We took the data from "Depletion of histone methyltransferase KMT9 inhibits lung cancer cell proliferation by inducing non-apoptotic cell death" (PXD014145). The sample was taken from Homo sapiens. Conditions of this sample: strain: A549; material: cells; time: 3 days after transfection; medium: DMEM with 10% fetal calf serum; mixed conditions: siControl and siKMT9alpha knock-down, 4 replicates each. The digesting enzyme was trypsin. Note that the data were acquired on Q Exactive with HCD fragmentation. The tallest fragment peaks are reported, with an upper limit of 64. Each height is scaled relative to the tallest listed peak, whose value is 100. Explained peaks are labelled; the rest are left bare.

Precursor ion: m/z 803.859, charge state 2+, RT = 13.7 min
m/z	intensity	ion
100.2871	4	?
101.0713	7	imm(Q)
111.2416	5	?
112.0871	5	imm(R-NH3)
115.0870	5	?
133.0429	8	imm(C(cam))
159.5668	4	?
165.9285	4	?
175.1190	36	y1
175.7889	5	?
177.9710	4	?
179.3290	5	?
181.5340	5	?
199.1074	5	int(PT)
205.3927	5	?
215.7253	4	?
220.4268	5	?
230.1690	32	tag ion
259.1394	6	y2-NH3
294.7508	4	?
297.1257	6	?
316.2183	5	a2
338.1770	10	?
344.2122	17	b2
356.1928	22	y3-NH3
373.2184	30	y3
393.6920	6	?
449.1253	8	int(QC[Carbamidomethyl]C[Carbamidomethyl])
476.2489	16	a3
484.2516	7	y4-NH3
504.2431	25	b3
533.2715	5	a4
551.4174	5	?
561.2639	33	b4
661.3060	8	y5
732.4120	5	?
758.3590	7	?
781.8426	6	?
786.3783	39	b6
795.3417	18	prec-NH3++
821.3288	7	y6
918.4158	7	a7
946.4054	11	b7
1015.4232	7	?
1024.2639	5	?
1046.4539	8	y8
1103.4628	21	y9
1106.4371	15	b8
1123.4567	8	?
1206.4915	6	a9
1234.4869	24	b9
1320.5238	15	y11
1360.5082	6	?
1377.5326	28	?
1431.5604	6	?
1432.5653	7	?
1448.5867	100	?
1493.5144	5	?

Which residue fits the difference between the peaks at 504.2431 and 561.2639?
They sit 57.0208 apart, and that matches glycine (G) (residue mass 57.0215).

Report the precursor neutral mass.
Multiplying (m/z − 1.00728) by 2 gives a neutral mass of 1605.703 Da.

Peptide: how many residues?
12 residues.

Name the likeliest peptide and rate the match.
{"[TMT6plex]-GGC[Carbamidomethyl]GPQC[Carbamidomethyl]C[Carbamidomethyl]QPTR": "confident, 99%"}

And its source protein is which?
Slit homolog 3 protein (SLIT3, O75094), residues 1480 to 1491.

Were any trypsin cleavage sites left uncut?
Missed sites: 0.